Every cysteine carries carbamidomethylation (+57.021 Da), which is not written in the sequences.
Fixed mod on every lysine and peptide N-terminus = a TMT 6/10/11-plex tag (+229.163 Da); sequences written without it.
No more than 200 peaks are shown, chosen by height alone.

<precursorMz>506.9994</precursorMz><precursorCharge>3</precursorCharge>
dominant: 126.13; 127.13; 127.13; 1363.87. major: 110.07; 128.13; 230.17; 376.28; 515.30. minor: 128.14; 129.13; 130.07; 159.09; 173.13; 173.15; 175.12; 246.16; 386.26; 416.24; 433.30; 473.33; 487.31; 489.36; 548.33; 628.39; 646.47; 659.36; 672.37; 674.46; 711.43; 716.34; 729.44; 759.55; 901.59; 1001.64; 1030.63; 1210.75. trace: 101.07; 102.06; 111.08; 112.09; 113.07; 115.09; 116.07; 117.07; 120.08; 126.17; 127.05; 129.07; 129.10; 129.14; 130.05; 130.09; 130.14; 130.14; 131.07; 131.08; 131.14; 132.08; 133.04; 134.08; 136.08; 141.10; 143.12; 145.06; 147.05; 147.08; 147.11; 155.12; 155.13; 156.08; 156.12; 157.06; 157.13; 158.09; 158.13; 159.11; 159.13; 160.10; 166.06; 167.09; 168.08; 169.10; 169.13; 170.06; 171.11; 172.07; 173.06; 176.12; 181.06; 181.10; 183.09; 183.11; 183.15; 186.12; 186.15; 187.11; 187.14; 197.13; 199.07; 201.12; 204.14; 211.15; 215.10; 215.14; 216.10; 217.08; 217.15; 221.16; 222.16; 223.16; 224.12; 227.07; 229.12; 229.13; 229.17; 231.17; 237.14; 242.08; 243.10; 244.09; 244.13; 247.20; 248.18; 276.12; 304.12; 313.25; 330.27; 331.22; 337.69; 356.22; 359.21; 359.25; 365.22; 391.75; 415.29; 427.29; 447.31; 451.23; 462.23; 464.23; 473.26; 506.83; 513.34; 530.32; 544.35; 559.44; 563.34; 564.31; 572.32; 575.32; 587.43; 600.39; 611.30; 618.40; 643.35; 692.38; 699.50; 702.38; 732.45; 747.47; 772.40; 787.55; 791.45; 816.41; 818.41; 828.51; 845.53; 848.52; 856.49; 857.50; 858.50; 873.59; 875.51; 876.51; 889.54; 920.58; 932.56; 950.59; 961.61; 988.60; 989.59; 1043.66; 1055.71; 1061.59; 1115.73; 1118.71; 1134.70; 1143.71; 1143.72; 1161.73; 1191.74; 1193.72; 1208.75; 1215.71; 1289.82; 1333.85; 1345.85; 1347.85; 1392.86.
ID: KSLNEIK
Confidence: 0.99
Modifications: only the fixed ones; Theoretical neutral mass: 1517.9750 Da; Bonds covered: 6 of 6; Species: Cupriavidus necator; Precursor neutral mass: 1517.976 Da
Fragment ions: imm E = 102.06, reporter = 126.13, reporter = 127.13, reporter = 127.13, reporter = 128.13, reporter = 128.14, reporter = 129.13, reporter = 129.14, reporter = 130.14, reporter = 130.14, reporter = 131.14, whole tag = 230.17, whole tag isotope = 231.17, y1-NH3+ = 359.25, y1+ = 376.28, y2+ = 489.36, a1+ = 559.44, b1+ = 587.43, y3-H2O+ = 600.39, y3+ = 618.40, a2+ = 646.47, b2+ = 674.46, y4+ = 732.45, a3+ = 759.55, b3+ = 787.55, y5-NH3+ = 828.51, y5+ = 845.53, a4+ = 873.59, b4+ = 901.59, y6+ = 932.56, b5+ = 1030.63, a6+ = 1115.73, b6+ = 1143.72

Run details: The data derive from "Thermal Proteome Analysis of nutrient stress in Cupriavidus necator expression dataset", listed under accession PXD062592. The sample comes from Cupriavidus necator H16. The study examines how Cupriavidus necator H16 responds to nitrogen limitation, which induces PHA bioplastic production. Cells were grown 48 h in minimal gluconate medium with full or limited ammonium. They were compared by expression proteomics and by TMT-labelled thermal proteome profiling of intact cells across a heat gradient. Recorded for this sample: strain: H16; material: cells. Digest: trypsin. Acquisition instrument: Q Exactive. Multiply charged fragments may be listed at their singly charged m/z, since the data were charge-deconvoluted.